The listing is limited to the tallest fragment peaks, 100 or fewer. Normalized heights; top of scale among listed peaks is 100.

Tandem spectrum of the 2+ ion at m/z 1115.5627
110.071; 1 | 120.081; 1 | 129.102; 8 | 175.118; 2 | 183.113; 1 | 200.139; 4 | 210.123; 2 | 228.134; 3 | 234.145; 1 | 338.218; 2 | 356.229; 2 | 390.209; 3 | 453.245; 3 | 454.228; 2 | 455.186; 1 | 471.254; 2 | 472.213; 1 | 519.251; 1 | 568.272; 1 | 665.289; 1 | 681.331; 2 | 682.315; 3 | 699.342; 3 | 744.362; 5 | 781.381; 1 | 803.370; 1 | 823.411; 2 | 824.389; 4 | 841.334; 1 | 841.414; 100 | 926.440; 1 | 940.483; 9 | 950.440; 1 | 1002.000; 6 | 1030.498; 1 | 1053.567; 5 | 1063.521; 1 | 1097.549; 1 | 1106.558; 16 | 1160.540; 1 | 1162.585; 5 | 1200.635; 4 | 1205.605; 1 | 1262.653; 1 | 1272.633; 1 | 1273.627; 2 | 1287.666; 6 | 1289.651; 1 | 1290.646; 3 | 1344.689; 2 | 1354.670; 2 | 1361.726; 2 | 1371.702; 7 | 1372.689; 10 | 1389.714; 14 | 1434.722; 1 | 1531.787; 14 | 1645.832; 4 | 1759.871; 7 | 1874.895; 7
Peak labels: 120.08 immonium F, 175.12 y1, 200.14 a2, 210.12 b2-H2O, 228.13 b2, 338.22 b3-H2O, 356.23 b3, 390.21 y3, 453.25 b4-H2O, 454.23 b4-NH3, 471.25 b4, 472.21 int(KN[Deamidated]NN), 519.25 y4, 568.27 b5-NH3, 681.33 b6-H2O, 682.32 b6-NH3, 699.34 b6, 744.36 y6, 823.41 y14^2, 824.39 y7-NH3, 841.41 y7, 926.44 b8-NH3, 940.48 y8, 1002.00 y17^2, 1030.50 b9, 1053.57 y9, 1106.56 parent-H2O^2, 1160.54 b10-NH3, 1200.64 y10, 1262.65 a11, 1272.63 b11-H2O, 1273.63 b11-NH3, 1287.67 y11, 1290.65 b11, 1361.73 a12, 1371.70 b12-H2O, 1372.69 b12-NH3, 1389.71 b12, 1434.72 y12, 1531.79 y13, 1645.83 y14, 1759.87 y15, 1874.90 y16
Potential peptides:
1. QVKN[Deamidated]NNPFSFLVPPQESQR - 99%
Mods: deamidation on N4
Molecular formula: C99H152N28O31
Precursor mass error: -3.1 ppm
Backbone bonds with an ion: 15 of 18
Species: Glycine max
Residues the ladder does not order: Q1-V2, P14-Q15, S17-Q18

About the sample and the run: Recorded for this sample: organism: Glycine max; material: soybean protein isolate; extract: alkaline extraction, acid precipitation, soluble at pH 7.2, ultrafiltration 3 kDa. Digestion of the proteins employed trypsin. Run on Orbitrap Exploris 480, fragmented with HCD.